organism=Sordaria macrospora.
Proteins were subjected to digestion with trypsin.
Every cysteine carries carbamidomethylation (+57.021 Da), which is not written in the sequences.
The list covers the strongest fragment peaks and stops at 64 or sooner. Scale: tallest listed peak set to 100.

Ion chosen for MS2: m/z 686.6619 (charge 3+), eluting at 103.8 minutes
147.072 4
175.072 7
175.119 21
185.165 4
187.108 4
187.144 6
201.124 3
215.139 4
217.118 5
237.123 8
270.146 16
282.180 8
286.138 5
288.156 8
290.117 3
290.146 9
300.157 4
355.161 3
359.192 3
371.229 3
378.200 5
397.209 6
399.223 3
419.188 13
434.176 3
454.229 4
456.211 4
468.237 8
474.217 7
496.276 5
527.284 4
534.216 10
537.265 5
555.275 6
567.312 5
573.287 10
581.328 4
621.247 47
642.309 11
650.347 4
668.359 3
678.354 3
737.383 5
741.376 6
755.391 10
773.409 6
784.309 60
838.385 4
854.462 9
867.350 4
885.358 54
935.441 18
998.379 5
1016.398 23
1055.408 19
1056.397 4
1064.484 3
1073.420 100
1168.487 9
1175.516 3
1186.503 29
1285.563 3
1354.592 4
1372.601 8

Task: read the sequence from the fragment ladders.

Precursor m/z = 686.6619, charge = 3+, neutral mass = 2056.964 Da.

Stepping through the y ions from the C-terminus, beginning from water plus a proton (19.018):
y1 175.119: +156.101 = R
y2 290.146: +115.027 = D
y3 419.188: +129.042 = E
y4 534.216: +115.028 = D
y5 621.247: +87.031 = S
y6 784.309: +163.062 = Y
y7 885.358: +101.049 = T
y8 1016.398: +131.040 = M
y9 1073.420: +57.022 = G
y10 1186.503: +113.083 = L/I
y11 1285.563: +99.060 = V
y12 1372.601: +87.038 = S
Last y ion to MH+: 685.37 = a gap of unknown composition

The b series goes from the N-terminus, and its starting value is a proton (1.007):
b2 175.072: +174.065 = tentatively S + S
b3 288.156: +113.084 = L/I
b4 359.192: +71.036 = A
b5 474.217: +115.025 = D
b6 573.287: +99.070 = V
b8 773.409: +200.122 = tentatively L/I + S, or T + V, order unknown

Between the cleavages of b 573.287 and y 1372.601, by the precursor mass: 113.09 = L/I

Together the steps give <174.065>LADVLSVLGMTYSDEDR, with each open stretch written as its mass. Leu and Ile weigh the same, so both are written L.

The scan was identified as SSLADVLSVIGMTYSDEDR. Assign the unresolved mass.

SS accounts for the 174.065 gap (calc. 174.064).
Its calculated mass is 2056.962 Da, and the precursor gives 2056.964.

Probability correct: 0.99
Peaks accounted for: b(2) at 175.072; y(1) at 175.119; SV internal at 187.108; SL internal at 201.124; b(3)-18 at 270.146; ADV internal at 286.138; b(3) at 288.156; GMT internal at 290.117; y(2) at 290.146; LAD internal at 300.157; b(4) at 359.192; LADV internal at 399.223; y(3) at 419.188; y(7)-18(2+) at 434.176; b(5)-18 at 456.211; b(5) at 474.217; y(4) at 534.216; b(6)-18 at 555.275; b(6) at 573.287; y(5) at 621.247; b(7)-18 at 668.359; b(8)-18 at 755.391; b(8) at 773.409; y(6) at 784.309; b(9)-18 at 854.462; y(7)-18 at 867.350; y(7) at 885.358; y(8)-18 at 998.379; y(8) at 1016.398; y(9)-18 at 1055.408; y(9)-17 at 1056.397; y(9) at 1073.420; y(10)-18 at 1168.487; y(10) at 1186.503; y(11) at 1285.563; y(12)-18 at 1354.592; y(12) at 1372.601
Probable second peptide in the scan: TLLLAQILQEPCFDQLR (3+, m/z 686.71): b(2) at 215.139; y(5) at 678.354; y(6) at 838.385; y(7) at 935.441; y(8) at 1064.484